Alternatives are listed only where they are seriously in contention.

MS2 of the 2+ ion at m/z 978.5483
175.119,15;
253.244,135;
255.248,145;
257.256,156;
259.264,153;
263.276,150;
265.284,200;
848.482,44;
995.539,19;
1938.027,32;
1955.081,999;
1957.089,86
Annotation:
- 848.482: y5
- 995.539: b6
Likeliest peptide: (+304.21)-AELTFELPDNAK(+304.21)
Confidence in the match: 60%
Observed mass: 1955.082 Da

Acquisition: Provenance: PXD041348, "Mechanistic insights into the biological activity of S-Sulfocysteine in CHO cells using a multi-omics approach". In terms of species, the sample is from Cricetulus griseus. The sample: run type: fraction series; strain: CHO-K1 GS; material: cells; extract: tryptic peptides, high pH reversed-phase fraction; fraction: fraction 3. Peptides were generated by digestion with trypsin. What were the spectra measured on? timsTOF Pro.